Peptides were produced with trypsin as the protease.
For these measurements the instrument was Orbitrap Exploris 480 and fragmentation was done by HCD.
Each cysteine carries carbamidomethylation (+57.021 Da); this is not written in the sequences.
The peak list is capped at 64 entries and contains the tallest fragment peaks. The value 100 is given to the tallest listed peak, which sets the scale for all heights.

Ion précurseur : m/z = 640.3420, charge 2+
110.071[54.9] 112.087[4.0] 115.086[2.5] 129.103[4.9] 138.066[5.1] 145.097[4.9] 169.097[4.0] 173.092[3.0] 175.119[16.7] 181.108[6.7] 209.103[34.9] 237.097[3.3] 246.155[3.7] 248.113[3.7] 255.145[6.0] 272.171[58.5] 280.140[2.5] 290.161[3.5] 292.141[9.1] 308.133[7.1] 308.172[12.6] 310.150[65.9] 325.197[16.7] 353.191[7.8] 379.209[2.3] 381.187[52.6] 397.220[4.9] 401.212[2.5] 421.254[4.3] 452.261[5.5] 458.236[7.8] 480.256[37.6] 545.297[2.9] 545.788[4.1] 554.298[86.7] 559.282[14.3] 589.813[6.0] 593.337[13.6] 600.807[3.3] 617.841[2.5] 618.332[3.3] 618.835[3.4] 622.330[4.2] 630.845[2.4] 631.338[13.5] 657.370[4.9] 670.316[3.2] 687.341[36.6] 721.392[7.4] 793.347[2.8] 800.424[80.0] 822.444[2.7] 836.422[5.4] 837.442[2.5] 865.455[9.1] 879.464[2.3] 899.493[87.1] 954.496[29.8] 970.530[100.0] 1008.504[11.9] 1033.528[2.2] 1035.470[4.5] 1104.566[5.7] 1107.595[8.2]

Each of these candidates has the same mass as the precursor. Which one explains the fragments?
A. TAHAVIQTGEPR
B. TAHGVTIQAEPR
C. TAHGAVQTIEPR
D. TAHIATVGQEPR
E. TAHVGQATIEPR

Answer: A

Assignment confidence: very strong, 99%
What each peak is: 110.07 (imm. H), 112.09 (imm. R-NH3), 145.10 (a2+), 173.09 (b2+), 175.12 (y1+), 181.11 (internal AH-CO), 209.10 (internal AH), 255.15 (y2-NH3+), 272.17 (y2+), 280.14 (internal AHA), 292.14 (b3-H2O+), 308.17 (internal HAV), 310.15 (b3+), 353.19 (a4+), 379.21 (internal AHAV), 381.19 (b4+), 401.21 (y3+), 421.25 (internal HAVI), 452.26 (a5+), 458.24 (y4+), 480.26 (b5+), 545.30 (y10-H2O++), 545.79 (y10-NH3++), 554.30 (y10++), 559.28 (y5+), 589.81 (y11++), 593.34 (b6+), 631.34 (parent-H2O++), 670.32 (y6-NH3+), 687.34 (y6+), 721.39 (b7+), 800.42 (y7+), 822.44 (b8+), 879.46 (b9+), 899.49 (y8+), 970.53 (y9+), 1008.50 (b10+), 1107.60 (y10+)